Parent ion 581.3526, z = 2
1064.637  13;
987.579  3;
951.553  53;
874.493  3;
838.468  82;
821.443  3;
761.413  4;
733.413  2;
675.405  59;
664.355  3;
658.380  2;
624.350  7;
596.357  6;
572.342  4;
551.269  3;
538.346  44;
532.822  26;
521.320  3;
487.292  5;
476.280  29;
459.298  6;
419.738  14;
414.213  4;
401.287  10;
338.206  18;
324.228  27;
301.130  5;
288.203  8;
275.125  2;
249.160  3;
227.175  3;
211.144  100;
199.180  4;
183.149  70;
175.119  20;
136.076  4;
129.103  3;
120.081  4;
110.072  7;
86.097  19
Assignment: PLIYHHLLR
Conf.: 99%
Other contenders: nothing close
Monoisotopic mass: 1160.6818 Da; Matched intensity: 98%; Cleavages seen: 8 of 8; Protein: Treacle protein (TCOF1, Q13428); Location: 12-20; Taxon: Homo sapiens; Measured neutral mass: 1160.691 Da; Order taken from the database: none
Ions assigned: 86.097 -> immonium L/I, 110.072 -> immonium H, 136.076 -> immonium Y, 175.119 -> y1+, 183.149 -> a2+, 199.180 -> int. LI-CO, 211.144 -> b2+, 227.175 -> int. LI, 275.125 -> int. HH, 288.203 -> y2+, 301.130 -> int. YH, 324.228 -> b3+, 338.206 -> y5++, 401.287 -> y3+, 414.213 -> int. IYH, 419.738 -> y6++, 459.298 -> a4+, 476.280 -> y7++, 487.292 -> b4+, 521.320 -> y4-NH3+, 532.822 -> y8++, 538.346 -> y4+, 551.269 -> int. IYHH, 572.342 -> precursor-H2O++, 596.357 -> a5+, 624.350 -> b5+, 658.380 -> y5-NH3+, 675.405 -> y5+, 733.413 -> a6+, 761.413 -> b6+, 821.443 -> y6-NH3+, 838.468 -> y6+, 874.493 -> b7+, 951.553 -> y7+, 987.579 -> b8+, 1064.637 -> y8+

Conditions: Source species: Homo sapiens. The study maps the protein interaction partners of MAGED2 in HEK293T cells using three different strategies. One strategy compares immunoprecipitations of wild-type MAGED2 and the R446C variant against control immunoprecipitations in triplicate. Sample conditions: strain: HEK293T; material: cells. Peptides were fragmented with HCD.